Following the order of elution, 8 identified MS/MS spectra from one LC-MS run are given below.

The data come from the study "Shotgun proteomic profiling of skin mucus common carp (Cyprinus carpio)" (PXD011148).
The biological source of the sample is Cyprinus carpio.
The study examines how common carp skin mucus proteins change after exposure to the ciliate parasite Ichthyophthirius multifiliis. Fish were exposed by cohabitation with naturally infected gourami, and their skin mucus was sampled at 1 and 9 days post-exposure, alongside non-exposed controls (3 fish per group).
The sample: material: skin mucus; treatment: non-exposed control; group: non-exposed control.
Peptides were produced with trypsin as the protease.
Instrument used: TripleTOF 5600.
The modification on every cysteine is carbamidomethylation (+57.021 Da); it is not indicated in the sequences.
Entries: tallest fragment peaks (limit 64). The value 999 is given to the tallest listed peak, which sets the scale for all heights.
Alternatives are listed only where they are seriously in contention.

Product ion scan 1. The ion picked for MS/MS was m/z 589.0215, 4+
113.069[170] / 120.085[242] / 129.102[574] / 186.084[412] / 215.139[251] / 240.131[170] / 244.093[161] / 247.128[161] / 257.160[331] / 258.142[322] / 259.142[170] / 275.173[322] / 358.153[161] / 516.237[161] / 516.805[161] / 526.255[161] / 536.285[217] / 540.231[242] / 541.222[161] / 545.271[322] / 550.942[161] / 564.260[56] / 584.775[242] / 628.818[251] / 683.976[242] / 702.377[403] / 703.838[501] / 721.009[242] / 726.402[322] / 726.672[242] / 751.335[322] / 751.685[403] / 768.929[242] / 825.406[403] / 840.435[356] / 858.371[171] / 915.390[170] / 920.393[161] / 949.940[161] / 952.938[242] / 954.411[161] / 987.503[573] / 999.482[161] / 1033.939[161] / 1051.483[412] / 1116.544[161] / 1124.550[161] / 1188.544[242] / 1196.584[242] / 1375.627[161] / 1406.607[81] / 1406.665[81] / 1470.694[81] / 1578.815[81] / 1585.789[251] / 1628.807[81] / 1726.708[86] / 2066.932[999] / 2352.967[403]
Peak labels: 129.102 (y1-H2O); 257.160 (y2-H2O); 258.142 (y2-NH3); 259.142 (a3); 275.173 (y2); 526.255 (y8^2+); 584.775 (p-NH3^4+); 703.838 (y11^2+); 751.335 (y19^3+); 825.406 (y13^2+); 840.435 (y7-CH4SO); 987.503 (y8-CH4SO); 1051.483 (y8); 1188.544 (y9); 1406.665 (y11); 1585.789 (y13-CH4SO); 2066.932 (y17)
Sequence: TGQSSNEDKAFHFNPRM(ox)DQK
Match probability: 0.90
Lower-ranked matches: none in contention
Elemental formula: C98H149N31O35S
Precursor error: +0.7 ppm
Intensity explained: 42%
Protein's organism: Cyprinus carpio

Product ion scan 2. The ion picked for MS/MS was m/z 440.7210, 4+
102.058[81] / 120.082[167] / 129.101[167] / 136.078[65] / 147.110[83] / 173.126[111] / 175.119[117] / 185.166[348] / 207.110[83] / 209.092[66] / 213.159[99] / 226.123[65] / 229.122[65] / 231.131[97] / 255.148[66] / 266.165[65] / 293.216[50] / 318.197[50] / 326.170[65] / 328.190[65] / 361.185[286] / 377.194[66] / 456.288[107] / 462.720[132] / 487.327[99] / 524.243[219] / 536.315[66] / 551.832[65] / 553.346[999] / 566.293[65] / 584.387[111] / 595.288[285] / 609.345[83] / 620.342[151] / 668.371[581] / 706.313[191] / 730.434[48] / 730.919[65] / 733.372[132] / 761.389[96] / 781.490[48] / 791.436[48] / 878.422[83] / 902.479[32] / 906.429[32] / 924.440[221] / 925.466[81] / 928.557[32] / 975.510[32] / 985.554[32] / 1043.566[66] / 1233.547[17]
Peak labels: 136.078 (imm(Y)); 175.119 (y1); 266.165 (b2); 361.185 (y3); 377.194 (b3-H2O); 462.720 (b8^2+); 524.243 (y4); 595.288 (y5); 706.313 (y6-NH3); 906.429 (b8-H2O); 924.440 (b8)
Sequence: KHEAIETDIQAYGER
Match probability: 0.90
Lower-ranked matches: none in contention
Elemental formula: C75H118N22O27
Precursor error: +0.7 ppm
Intensity explained: 26%

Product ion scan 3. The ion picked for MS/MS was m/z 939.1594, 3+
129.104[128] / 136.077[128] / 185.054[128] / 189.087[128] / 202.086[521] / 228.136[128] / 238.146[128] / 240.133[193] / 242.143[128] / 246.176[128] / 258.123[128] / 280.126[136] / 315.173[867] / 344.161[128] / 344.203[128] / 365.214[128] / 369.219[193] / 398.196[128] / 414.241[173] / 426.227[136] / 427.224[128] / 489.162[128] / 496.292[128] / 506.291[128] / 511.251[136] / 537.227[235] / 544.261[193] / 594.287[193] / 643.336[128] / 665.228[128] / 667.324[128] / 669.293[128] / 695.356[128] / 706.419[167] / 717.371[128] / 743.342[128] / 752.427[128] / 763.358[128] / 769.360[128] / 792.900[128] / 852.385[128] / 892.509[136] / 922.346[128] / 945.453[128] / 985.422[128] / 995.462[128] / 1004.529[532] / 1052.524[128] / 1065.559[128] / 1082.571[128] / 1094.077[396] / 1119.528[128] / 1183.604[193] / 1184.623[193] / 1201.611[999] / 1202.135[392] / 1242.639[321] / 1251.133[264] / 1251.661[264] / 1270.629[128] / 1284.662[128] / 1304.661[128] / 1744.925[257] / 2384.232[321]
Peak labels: 136.077 (imm(Y)); 185.054 (b2-NH3); 202.086 (b2); 414.241 (b4); 511.251 (b5-NH3); 706.419 (y6); 1004.529 (y9); 1094.077 (y19^2+); 1201.611 (y21^2+); 1242.639 (y22-NH3^2+); 1251.133 (y22^2+); 1744.925 (y15); 2384.232 (y21-H2O)
Sequence: SNLVNTTNQVEVLQRDPNSPLYSVK
Match probability: 0.90
Lower-ranked matches: none in contention
Elemental formula: C121H199N35O42
Precursor error: +1.8 ppm
Intensity explained: 35%

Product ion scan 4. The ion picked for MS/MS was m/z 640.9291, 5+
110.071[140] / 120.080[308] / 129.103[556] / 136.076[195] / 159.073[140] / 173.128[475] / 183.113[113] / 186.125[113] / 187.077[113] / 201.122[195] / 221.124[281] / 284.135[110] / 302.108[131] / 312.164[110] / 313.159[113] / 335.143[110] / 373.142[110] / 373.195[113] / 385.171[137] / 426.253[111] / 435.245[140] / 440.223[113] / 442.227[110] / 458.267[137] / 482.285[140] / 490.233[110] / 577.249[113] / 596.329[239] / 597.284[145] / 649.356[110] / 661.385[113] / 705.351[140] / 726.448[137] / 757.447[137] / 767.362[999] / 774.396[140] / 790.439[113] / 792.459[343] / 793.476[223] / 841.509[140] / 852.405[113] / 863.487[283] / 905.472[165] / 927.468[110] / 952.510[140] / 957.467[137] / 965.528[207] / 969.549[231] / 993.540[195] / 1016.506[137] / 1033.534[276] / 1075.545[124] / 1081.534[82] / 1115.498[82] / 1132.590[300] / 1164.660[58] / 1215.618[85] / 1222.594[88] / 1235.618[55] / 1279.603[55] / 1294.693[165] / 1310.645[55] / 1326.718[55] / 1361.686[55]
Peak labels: 110.071 (imm(H)); 120.080 (imm(F)); 173.128 (a2); 183.113 (b2-H2O); 201.122 (b2); 482.285 (y4); 596.329 (y5); 792.459 (y7); 863.487 (y8); 952.510 (b18-H2O^2+); 1033.534 (y19-H2O^2+); 1075.545 (y10); 1132.590 (y11); 1279.603 (y12)
Sequence: SIFGEDALANVSIEKPIHM(ox)GPDAPVNGHIR
Match probability: 0.90
Lower-ranked matches: none in contention
Elemental formula: C140H222N40O44S
Precursor error: +0.2 ppm
Intensity explained: 29%

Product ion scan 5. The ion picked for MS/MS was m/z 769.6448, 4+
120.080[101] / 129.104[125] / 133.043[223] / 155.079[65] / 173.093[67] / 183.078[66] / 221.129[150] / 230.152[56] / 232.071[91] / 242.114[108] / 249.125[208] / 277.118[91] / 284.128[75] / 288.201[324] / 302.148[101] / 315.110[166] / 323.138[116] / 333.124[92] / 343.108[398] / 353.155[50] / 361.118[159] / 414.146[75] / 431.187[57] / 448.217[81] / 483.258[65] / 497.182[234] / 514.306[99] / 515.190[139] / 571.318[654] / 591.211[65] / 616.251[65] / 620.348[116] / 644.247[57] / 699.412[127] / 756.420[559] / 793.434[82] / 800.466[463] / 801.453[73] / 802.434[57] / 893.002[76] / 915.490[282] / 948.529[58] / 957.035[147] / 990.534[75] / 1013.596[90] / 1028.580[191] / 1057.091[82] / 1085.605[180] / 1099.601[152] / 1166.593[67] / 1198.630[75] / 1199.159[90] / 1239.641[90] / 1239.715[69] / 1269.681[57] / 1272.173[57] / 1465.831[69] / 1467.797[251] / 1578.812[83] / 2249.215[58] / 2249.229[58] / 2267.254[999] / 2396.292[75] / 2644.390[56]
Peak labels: 120.080 (imm(F)); 133.043 (imm(C(cam))); 155.079 (int. PG); 173.093 (a2); 183.078 (b2-H2O); 221.129 (int. TF-CO); 242.114 (int. PGS); 249.125 (int. TF); 277.118 (int. FE); 288.201 (y2); 333.124 (a3); 343.108 (b3-H2O); 361.118 (b3); 414.146 (b4-H2O); 483.258 (int. PGSIQ); 514.306 (y4); 515.190 (b5-H2O); 571.318 (y5); 699.412 (y6); 756.420 (y21^3+); 800.466 (y7); 893.002 (y16^2+); 915.490 (y8); 948.529 (y17-NH3^2+); 957.035 (y17^2+); 1028.580 (y9); 1057.091 (y19^2+); 1085.605 (y20^2+); 1099.601 (y10); 1198.630 (y22^2+); 1272.173 (y23^2+); 1465.831 (y14); 2249.229 (y21-H2O); 2267.254 (y21); 2396.292 (y22); 2644.390 (y24)
Sequence: EACATFEPGSIQYRPVGIALDTKGPEIR
Match probability: 0.99
Lower-ranked matches: none in contention
Elemental formula: C135H215N37O43S
Precursor error: +0.2 ppm
Intensity explained: 72%

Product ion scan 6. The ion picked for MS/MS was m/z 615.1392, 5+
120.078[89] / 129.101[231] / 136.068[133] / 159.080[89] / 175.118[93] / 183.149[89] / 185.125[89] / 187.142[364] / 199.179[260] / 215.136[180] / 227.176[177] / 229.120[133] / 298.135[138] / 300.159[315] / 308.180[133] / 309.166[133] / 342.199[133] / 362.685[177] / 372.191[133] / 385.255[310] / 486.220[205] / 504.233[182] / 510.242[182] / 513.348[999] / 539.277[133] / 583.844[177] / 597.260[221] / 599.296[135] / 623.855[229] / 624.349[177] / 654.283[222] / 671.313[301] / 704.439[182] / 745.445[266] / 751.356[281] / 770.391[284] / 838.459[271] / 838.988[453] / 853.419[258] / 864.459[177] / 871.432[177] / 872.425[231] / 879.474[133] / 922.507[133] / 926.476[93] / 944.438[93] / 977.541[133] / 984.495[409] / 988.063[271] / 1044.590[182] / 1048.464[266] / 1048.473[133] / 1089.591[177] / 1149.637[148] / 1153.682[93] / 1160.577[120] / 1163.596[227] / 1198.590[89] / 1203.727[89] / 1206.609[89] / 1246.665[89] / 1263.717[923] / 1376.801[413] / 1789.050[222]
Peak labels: 175.118 (y1); 199.179 (int. LL-CO); 227.176 (int. LL); 229.120 (int. LD); 298.135 (b3-NH3); 372.191 (int. NGVT); 385.255 (y3); 513.348 (y4); 583.844 (y10^2+); 597.260 (b6-NH3); 623.855 (y11-NH3^2+); 654.283 (b7-NH3); 671.313 (b7); 745.445 (y13^2+); 770.391 (b8); 853.419 (b9-H2O); 871.432 (b9); 984.495 (b10); 988.063 (y18^2+); 1044.590 (y19^2+); 1149.637 (y10-NH3); 1246.665 (y11-NH3); 1263.717 (y11); 1376.801 (y12); 1789.050 (y16)
Sequence: KEGNANGVTLLDALDAILPPSRPTDKPLR
Match probability: 0.90
Lower-ranked matches: none in contention
Elemental formula: C134H227N39O43
Precursor error: -5.8 ppm
Intensity explained: 51%

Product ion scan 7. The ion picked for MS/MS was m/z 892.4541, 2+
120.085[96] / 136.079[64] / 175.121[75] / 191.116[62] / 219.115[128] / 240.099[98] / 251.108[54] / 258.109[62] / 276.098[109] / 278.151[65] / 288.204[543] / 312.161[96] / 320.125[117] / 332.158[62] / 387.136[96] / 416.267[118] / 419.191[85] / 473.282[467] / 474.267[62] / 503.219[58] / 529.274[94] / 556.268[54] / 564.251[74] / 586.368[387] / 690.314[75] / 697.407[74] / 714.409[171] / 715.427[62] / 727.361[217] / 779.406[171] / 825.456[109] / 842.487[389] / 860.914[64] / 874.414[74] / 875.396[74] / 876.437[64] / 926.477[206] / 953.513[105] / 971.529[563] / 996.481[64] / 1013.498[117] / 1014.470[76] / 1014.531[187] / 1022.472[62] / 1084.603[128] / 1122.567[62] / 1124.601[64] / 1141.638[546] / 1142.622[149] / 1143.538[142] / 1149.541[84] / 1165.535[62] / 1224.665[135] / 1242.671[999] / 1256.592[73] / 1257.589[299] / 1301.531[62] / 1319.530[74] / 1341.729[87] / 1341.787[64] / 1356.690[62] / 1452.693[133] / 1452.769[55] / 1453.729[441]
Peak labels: 175.121 (y1); 191.116 (a2); 219.115 (b2); 288.204 (y2); 474.267 (y4); 779.406 (y7); 926.477 (y8); 996.481 (y9-NH3); 1013.498 (y9); 1256.592 (y11); 1452.693 (y13)
Sequence: AFLPVNESFGFTADLR
Match probability: 0.99
Lower-ranked matches: none in contention
Elemental formula: C83H122N20O24
Precursor error: -0.2 ppm
Intensity explained: 17%

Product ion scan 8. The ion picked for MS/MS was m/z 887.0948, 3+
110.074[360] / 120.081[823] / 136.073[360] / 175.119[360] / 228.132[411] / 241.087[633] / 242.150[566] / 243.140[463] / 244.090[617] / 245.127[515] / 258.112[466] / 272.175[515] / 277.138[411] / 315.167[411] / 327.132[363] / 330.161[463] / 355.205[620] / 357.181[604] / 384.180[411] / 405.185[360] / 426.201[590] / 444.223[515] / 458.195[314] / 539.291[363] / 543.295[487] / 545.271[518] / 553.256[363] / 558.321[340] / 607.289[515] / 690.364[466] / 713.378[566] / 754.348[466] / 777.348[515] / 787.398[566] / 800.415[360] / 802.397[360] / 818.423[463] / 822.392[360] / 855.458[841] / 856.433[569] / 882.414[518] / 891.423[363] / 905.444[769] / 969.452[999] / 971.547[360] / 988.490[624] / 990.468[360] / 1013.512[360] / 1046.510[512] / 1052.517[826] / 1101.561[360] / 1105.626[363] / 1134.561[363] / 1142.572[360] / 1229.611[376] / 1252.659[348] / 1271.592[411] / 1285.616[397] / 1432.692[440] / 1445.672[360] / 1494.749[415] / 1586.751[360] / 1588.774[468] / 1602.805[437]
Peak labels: 120.081 (imm(F)); 175.119 (y1); 228.132 (b2); 315.167 (b3); 607.289 (y5); 754.348 (y6); 818.423 (y7-CH4SO); 882.414 (y7); 905.444 (y8-CH4SO); 969.452 (y8); 988.490 (b9); 1052.517 (y9-CH4SO); 1101.561 (b10)
Sequence: NLSPFVSNELLEEAFSQFGM(ox)VER
Match probability: 0.90
Lower-ranked matches: none in contention
Elemental formula: C118H179N29O39S
Precursor error: -0.4 ppm
Intensity explained: 25%